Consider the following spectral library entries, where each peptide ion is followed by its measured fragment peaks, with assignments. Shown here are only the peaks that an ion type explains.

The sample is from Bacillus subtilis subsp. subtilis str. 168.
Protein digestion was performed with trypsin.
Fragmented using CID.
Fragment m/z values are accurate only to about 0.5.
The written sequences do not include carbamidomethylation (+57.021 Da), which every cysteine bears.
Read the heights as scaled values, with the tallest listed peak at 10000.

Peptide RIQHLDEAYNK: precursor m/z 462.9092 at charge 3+
261.1 711 y(2)
268.2 3406 b(4)++
324.7 2313 b(5)++
382.3 8574 b(6)++
398.3 3545 b(3)
399.3 932 b(3) isotope
424.2 1121 y(3)
426.6 1204 y(7)++
446.9 5391 b(7)++
457.1 1335 precursor-H2O+++
482.4 8218 b(8)++
495.3 2491 y(4) or y(8)++
535.3 10000 b(4)
536.3 2893 b(4) isotope
563.7 2957 b(9)++
621.2 4006 b(10)++
624.3 3296 y(5)
625.4 895 y(5) isotope
648.5 537 b(5)
739.3 8213 y(6)
740.4 2297 y(6) isotope
852.4 1281 y(7)
853.5 560 y(7) isotope
963.6 744 b(8)
964.6 521 b(8) isotope
Estimated confidence: secure

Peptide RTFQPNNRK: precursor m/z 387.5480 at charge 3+
258.3 988 b(2) or b(4)-H2O++
267.2 835 b(4)++
314.8 10000 y(5)++
373.0 1552 b(6)++
381.9 4827 precursor-H2O+++
405.2 5415 b(3)
406.2 1274 b(3) isotope
417.3 2272 y(3)
508.0 3596 b(8)++
514.3 1020 y(4)-NH3
531.3 1786 y(4)
532.4 570 y(4) isotope
533.4 6919 b(4)
534.3 1477 b(4) isotope
611.4 1589 y(5)-NH3
628.4 8638 y(5)
629.4 2460 y(5) isotope
Estimated confidence: secure

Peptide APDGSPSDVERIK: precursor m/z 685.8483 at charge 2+
416.4 1584 y(3)
472.3 1963 y(8)++
544.5 5775 y(10)++
556.4 1736 b(11)++
644.2 3109 y(5)
645.3 1123 y(5) isotope
650.5 10000 y(12)++
677.1 9873 precursor-H2O++
727.4 1886 b(8)
943.6 5610 y(8)
944.6 2287 y(8) isotope
1087.7 1167 y(10)
Estimated confidence: secure